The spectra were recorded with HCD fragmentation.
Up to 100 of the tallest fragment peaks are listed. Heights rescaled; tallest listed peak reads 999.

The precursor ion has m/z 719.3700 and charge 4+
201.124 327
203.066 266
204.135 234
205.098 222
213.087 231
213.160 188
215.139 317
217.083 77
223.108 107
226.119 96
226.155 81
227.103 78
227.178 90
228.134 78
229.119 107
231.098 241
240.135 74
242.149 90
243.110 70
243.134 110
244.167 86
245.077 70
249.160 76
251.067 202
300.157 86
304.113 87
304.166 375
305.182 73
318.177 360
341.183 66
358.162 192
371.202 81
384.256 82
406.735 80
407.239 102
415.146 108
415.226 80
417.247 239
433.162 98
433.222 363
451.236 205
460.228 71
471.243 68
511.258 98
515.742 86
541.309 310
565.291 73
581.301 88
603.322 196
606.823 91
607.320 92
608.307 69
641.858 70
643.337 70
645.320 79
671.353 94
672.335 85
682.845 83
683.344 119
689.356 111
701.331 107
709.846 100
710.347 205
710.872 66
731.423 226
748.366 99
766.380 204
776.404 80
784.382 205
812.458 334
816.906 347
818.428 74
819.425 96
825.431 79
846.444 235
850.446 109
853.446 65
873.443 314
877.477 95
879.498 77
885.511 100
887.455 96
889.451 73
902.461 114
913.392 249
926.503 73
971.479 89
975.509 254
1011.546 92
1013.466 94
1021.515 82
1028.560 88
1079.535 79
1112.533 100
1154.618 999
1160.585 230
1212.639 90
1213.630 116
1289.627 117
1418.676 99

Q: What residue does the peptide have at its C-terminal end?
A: K, that is, lysine.

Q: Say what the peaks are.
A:
- 203.07: b2
- 204.14: y2
- 304.11: b3
- 318.18: y3
- 371.20: int. QKN
- 415.15: b4-H2O
- 417.25: y4
- 433.16: b4
- 511.26: y12³⁺
- 515.74: b9²⁺
- 603.32: y5
- 645.32: y10²⁺
- 672.34: b12²⁺
- 701.33: y11-NH3²⁺
- 709.85: y11²⁺
- 731.42: y6
- 766.38: y12²⁺
- 816.91: y13²⁺
- 846.44: y7
- 873.44: y14²⁺
- 1013.47: b9-NH3
- 1112.53: b10-NH3
- 1160.59: y9
- 1212.64: y20-H2O²⁺
- 1289.63: y10
- 1418.68: y11

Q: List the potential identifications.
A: SDTEVQKNQVLTLEEWQDKWVNGK
Estimated probability: 0.90
Other contenders: none close

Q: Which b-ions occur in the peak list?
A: b2, b3, b4, b9 and b12.

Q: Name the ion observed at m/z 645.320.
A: That's y10²⁺ at m/z 645.320, in other words the last 10 residues (EWQDKWVNGK), charge 2+.

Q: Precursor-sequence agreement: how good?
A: Since the calculated m/z is 719.3622, the error works out to +10.9 ppm.

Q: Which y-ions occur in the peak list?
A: y2, y3, y4, y5, y6, y7, y9, y10, y11, y12, y13 and y14.